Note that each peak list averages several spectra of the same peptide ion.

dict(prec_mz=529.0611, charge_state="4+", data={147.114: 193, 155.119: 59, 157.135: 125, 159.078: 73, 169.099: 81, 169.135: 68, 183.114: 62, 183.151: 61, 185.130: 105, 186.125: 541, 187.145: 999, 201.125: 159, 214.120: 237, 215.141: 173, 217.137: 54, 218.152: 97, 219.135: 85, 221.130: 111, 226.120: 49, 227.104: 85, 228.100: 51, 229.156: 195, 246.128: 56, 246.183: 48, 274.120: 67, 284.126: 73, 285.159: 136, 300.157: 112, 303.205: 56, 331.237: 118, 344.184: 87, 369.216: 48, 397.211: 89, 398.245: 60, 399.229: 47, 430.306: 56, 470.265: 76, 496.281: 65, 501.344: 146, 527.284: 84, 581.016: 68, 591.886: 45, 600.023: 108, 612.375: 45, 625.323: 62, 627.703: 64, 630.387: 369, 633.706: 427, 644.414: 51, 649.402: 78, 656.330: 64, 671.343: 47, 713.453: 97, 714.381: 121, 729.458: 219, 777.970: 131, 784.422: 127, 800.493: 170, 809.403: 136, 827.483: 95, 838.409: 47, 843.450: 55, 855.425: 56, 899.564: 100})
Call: TITGSVEKDVAIIDRVIGVK
Reliability: 99%
Runners-up: none in contention
Mods: none
Formula: C93H165N25O30
Calculated mass: 2112.2154 Da
Bonds covered: 10 of 19
Source protein: Isoaspartyl dipeptidase (iadA, P39377)
Species: Escherichia coli
Order not fixed by the main ion series: T1-I2, S5-V6, V10-I17
Explained peaks:
m/z 187.145: a(2)
m/z 633.706: y(18)^3
m/z 229.156: y(2)-NH3
m/z 147.114: y(1)
m/z 215.141: b(2)
m/z 777.970: y(14)^2
m/z 600.023: y(17)^3
m/z 713.453: y(13)^2
m/z 649.402: y(12)^2
m/z 581.016: y(16)^3
m/z 303.205: y(3)
m/z 246.183: y(2)
m/z 399.229: internal DVAI
m/z 591.886: y(11)^2

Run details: Sample organism: Escherichia coli. Fragmentation was done with HCD.